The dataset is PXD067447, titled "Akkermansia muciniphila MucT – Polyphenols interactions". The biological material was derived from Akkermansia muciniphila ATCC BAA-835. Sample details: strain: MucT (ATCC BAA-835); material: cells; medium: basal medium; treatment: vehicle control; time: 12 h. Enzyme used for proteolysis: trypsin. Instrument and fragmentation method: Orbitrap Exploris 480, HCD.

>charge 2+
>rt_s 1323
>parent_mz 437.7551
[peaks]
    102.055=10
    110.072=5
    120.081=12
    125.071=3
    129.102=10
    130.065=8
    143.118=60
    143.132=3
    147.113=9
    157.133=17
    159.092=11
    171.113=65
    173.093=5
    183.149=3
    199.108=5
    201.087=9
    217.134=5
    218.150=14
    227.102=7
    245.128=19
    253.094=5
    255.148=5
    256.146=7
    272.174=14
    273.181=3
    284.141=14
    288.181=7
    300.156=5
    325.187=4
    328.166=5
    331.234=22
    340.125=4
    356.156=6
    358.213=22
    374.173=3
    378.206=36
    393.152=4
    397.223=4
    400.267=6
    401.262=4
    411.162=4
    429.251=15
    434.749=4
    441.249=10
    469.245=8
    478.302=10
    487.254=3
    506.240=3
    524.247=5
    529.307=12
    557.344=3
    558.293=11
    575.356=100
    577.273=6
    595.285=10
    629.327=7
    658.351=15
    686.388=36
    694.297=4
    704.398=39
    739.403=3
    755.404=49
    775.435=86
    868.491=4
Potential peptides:
  VAEPFLAK, probability 99%
Modifications: none
Calculated monoisotopic mass: 873.4960 Da
Mass error: -0.4 ppm
Bonds covered: 7 of 7
From protein: Beta-galactosidase (Amuc_0771, B2UQ71)
Location: 184-191
Protein's organism: Akkermansia muciniphila
Measured neutral mass: 873.496 Da
Peaks accounted for: 102.055 (imm E), 120.081 (imm F), 129.102 (y1-H2O), 143.118 (a2), 147.113 (y1), 171.113 (b2), 173.093 (int. AE-CO), 199.108 (int. EP-CO), 201.087 (int. AE), 217.134 (int. PF-CO), 218.150 (y2), 227.102 (int. EP), 245.128 (int. PF), 288.181 (y5^2), 300.156 (b3), 331.234 (y3), 358.213 (int. PFL), 374.173 (int. EPF), 429.251 (int. PFLA), 478.302 (y4), 487.254 (int. EPFL), 575.356 (y5), 686.388 (y6-H2O), 704.398 (y6), 775.435 (y7)
Likely interfering peptide: AIDHSAPWLPEEKPR (4+), giving 272.174 (y2), 400.267 (y3), 524.247 (b5), 529.307 (y4), 595.285 (b6), 658.351 (y5), 755.404 (y6), 868.491 (y7)